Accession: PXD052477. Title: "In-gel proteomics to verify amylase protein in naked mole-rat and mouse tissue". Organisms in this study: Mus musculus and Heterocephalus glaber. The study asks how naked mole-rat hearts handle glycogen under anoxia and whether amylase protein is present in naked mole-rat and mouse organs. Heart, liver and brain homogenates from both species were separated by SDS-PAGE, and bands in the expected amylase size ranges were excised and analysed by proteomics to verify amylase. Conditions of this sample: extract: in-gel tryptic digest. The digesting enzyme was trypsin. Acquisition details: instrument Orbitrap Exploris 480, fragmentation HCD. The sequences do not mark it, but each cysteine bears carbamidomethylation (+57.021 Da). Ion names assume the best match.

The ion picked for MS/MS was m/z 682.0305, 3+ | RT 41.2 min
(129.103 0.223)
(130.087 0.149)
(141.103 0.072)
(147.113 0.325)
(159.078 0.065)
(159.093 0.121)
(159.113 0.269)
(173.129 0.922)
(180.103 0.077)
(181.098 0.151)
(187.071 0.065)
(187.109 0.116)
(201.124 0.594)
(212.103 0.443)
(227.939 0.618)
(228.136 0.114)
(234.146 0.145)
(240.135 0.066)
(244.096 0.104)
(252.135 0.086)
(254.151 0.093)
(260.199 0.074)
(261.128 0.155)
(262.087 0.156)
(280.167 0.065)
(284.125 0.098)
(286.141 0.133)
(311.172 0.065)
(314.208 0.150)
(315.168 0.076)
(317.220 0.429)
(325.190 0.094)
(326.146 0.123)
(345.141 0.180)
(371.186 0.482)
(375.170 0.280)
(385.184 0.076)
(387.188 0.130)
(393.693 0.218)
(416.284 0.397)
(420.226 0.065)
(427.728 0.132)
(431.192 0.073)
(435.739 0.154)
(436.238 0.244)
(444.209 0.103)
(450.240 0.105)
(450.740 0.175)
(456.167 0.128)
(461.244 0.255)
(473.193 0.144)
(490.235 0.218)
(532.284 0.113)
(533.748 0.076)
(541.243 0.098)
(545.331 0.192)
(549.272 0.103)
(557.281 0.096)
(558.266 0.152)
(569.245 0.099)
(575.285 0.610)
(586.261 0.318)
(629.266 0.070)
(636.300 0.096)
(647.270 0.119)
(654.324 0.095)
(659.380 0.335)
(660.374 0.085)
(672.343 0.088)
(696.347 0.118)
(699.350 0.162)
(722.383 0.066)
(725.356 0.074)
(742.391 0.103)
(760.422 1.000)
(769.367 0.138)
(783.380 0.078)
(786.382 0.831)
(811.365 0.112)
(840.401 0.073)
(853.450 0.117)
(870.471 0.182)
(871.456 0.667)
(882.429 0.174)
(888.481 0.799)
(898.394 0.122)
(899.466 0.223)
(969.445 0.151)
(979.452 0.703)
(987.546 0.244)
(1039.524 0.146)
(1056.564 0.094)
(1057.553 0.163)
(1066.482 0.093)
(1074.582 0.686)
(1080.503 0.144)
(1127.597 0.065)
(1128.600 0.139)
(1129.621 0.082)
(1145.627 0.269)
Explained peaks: 760.422 is y7 | 173.129 is a2 | 786.382 is b7 | 888.481 is y8 | 1074.582 is y10 | 871.456 is y8-NH3 | 575.285 is b5 | 201.124 is b2 | 212.103 is int NP | 317.220 is y3 | 416.284 is y4 | 659.380 is y6 | 147.113 is y1 | 375.170 is int LM(+15.99)N | 1145.627 is y11 | 159.113 is y3++ | 461.244 is b4 | 987.546 is y9 | 899.466 is b8 | 129.103 is y1-H2O | 545.331 is y5 | 870.471 is y8-H2O | 345.141 is int TNE | 262.087 is int M(+15.99)N | 261.128 is int LM(+15.99) | 435.739 is y8-H2O++ | 558.266 is b5-NH3 | 314.208 is b3 | 130.087 is y1-NH3 | 1039.524 is b10-H2O | 1128.600 is y11-NH3 | 286.141 is int EVG | 326.146 is int NPN | 187.109 is int SV | 228.136 is int NI | 444.209 is int TNEV | 557.281 is b5-H2O | 654.324 is b6-H2O | 325.190 is int PNI | 1056.564 is y10-H2O | 672.343 is b6 | 315.168 is int SVQ | 260.199 is y2 | 722.383 is b7-CH4SO | 1127.597 is y11-H2O | 159.078 is int AS
ID: TVLM(+15.99)NPNIASVQTNEVGLK (confident)
Mods: oxidation on M4
Chemical formula: C87H150N24O30S
Calculated monoisotopic mass: 2043.0670 Da
Mass error: +1.3 ppm
Share of listed intensity explained: 62%
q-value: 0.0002
Observed mass: 2043.070 Da
Order not fixed by the main ion series: T1-V2